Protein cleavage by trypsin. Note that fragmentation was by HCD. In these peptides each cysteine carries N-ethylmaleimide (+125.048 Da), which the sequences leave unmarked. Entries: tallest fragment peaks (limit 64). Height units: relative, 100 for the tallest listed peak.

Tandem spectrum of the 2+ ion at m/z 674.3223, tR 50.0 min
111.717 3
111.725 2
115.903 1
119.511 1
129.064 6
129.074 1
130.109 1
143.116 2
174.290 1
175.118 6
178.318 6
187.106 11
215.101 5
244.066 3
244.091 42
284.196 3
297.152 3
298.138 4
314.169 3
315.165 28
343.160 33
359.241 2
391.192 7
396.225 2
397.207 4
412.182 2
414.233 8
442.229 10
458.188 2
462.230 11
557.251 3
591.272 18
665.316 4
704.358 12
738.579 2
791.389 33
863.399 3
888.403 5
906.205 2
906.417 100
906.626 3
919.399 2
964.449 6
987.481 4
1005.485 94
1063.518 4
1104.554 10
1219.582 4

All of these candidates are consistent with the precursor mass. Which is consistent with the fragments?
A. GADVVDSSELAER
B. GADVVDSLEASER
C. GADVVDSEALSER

Final answer: B, GADVVDSLEASER. Counting the matched b and y ions gives 12 for A, 15 for B and 13 for C.

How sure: 0.99
Ions assigned:
- b2, 129.064
- y1, 175.118
- int DV-CO, 187.106
- int DV, 215.101
- b3, 244.091
- int DVV, 314.169
- a4, 315.165
- b4, 343.160
- y3, 391.192
- a5, 414.233
- b5, 442.229
- y4, 462.230
- b6, 557.251
- y5, 591.272
- precursor-H2O²⁺, 665.316
- y6, 704.358
- y7, 791.389
- y8-H2O, 888.403
- y8, 906.417
- y9-H2O, 987.481
- y9, 1005.485
- y10, 1104.554
- y11, 1219.582